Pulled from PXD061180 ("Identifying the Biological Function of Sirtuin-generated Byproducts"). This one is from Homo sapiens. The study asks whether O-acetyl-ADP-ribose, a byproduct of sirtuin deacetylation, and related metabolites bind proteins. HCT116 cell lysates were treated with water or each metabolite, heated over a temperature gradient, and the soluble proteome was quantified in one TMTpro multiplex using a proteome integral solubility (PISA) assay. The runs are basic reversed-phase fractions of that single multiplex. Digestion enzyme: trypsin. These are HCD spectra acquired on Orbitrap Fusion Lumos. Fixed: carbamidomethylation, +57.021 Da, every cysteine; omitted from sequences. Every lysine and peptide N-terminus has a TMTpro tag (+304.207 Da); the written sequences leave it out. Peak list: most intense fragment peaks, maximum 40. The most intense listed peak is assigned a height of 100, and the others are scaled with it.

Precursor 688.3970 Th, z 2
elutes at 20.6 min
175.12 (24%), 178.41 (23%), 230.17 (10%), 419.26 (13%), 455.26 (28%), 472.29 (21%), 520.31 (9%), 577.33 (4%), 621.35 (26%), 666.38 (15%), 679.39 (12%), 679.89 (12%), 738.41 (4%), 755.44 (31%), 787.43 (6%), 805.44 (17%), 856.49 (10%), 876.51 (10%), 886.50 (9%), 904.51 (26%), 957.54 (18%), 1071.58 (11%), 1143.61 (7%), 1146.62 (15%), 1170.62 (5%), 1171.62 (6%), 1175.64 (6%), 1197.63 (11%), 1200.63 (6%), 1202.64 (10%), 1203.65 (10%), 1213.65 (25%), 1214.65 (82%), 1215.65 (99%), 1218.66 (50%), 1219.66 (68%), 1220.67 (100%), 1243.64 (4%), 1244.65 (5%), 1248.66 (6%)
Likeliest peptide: NTTPSVPSLR
Confidence: high, 99%
Competing matches: nothing close
PTMs: only the fixed ones; Elemental formula: C53[13C]7H103N15[15N]2O19; Monoisotopic mass: 1374.7792 Da; Share of listed intensity explained: 32%; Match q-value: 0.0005; Residues whose order the peaks leave open: P4-S5, P7-L9
Ions assigned:
175.12 (24%) = y1, 178.41 (23%) = ?, 230.17 (10%) = ?, 419.26 (13%) = b1, 455.26 (28%) = y4-NH3, 472.29 (21%) = y4, 520.31 (9%) = b2, 577.33 (4%) = ?, 621.35 (26%) = b3, 666.38 (15%) = ?, 679.39 (12%) = p-H2O^2, 679.89 (12%) = p-NH3^2, 738.41 (4%) = y7-NH3, 755.44 (31%) = y7, 787.43 (6%) = b5-H2O, 805.44 (17%) = b5, 856.49 (10%) = y8, 876.51 (10%) = a6, 886.50 (9%) = b6-H2O, 904.51 (26%) = b6, 957.54 (18%) = y9, 1071.58 (11%) = ?, 1143.61 (7%) = ?, 1146.62 (15%) = ?, 1170.62 (5%) = ?, 1171.62 (6%) = ?, 1175.64 (6%) = ?, 1197.63 (11%) = ?, 1200.63 (6%) = ?, 1202.64 (10%) = ?, 1203.65 (10%) = ?, 1213.65 (25%) = ?, 1214.65 (82%) = ?, 1215.65 (99%) = ?, 1218.66 (50%) = ?, 1219.66 (68%) = ?, 1220.67 (100%) = ?, 1243.64 (4%) = ?, 1244.65 (5%) = ?, 1248.66 (6%) = ?